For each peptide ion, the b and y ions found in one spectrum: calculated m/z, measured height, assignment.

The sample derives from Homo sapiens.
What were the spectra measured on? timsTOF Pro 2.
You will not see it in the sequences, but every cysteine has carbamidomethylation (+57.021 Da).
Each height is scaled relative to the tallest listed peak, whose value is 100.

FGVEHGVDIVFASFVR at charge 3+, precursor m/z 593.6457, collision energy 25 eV
* 421.26=21 y3
* 477.74=62 b9++
* 508.29=76 y4
* 579.32=82 y5
* 600.81=100 b11++
* 726.36=46 b7
* 726.39=81 y6
* 816.43=71 y15++
* 841.38=78 b8
* 954.47=31 b9
* 1053.54=29 b10

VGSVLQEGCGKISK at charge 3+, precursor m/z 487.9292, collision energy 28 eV
* 347.23=48 y3
* 456.28=48 b5
* 503.75=77 y9++
* 532.35=36 y5
* 560.29=100 y10++
* 681.86=30 y13++
* 692.38=43 y6
* 713.38=78 b7
* 749.40=76 y7
* 878.44=63 y8
* 1006.50=56 y9
* 1119.58=47 y10

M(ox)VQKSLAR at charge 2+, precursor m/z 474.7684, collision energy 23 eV
* 359.24=16 y3
* 446.27=100 y4
* 574.37=44 y5
* 702.43=46 y6
* 703.38=51 b6
* 774.42=25 b7
* 801.49=72 y7

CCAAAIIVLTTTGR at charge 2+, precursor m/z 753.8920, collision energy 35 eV
* 321.07=67 b2
* 392.11=41 b3
* 434.24=100 y4
* 463.14=69 b4
* 534.18=77 b5
* 535.28=53 y5
* 647.26=49 b6
* 648.37=85 y6
* 747.44=92 y7
* 760.35=43 b7
* 859.42=51 b8
* 860.52=64 y8
* 972.50=71 b9
* 973.60=88 y9
* 1044.64=33 y10
* 1115.68=48 y11
* 1186.72=44 y12
* 1346.75=20 y13

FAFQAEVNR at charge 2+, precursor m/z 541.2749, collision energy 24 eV
* 219.11=50 b2
* 289.16=56 y2
* 366.18=37 b3
* 388.23=43 y3
* 494.24=41 b4
* 517.27=51 y4
* 565.28=52 b5
* 588.31=100 y5
* 694.32=27 b6
* 716.37=66 y6
* 863.44=82 y7
* 934.47=38 y8

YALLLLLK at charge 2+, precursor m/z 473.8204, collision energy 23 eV
* 235.11=14 b2
* 260.20=13 y2
* 348.19=16 b3
* 373.28=17 y3
* 461.28=20 b4
* 486.36=36 y4
* 574.36=10 b5
* 599.45=49 y5
* 687.44=13 b6
* 712.53=100 y6
* 783.57=44 y7
* 800.53=4 b7

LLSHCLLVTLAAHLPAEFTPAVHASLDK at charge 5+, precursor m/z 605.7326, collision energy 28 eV
* 362.69=69 b6++
* 419.24=44 b7++
* 451.27=43 b4
* 462.26=46 y4
* 468.77=44 b8++
* 469.26=65 y9++
* 519.29=33 b9++
* 519.78=82 y10++
* 533.29=48 y5
* 611.30=45 b5
* 657.84=30 y12++
* 670.35=57 y6
* 693.36=50 y13++
* 715.40=22 b13++
* 724.38=100 b6
* 741.88=63 y14++
* 769.42=61 y7
* 771.94=42 b14++
* 837.47=65 b7
* 840.46=32 y8
* 866.95=51 y16++
* 902.47=38 y17++
* 920.51=57 b17++
* 936.53=19 b8
* 937.51=78 y9
* 937.99=50 y18++
* 1037.58=13 b9
* 1038.56=53 y10
* 1221.70=29 b11

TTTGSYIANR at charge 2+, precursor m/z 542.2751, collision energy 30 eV
* 360.20=85 y3
* 473.28=100 y4
* 636.35=77 y5
* 723.38=8 y6
* 780.40=79 y7
* 881.45=84 y8
* 982.50=49 y9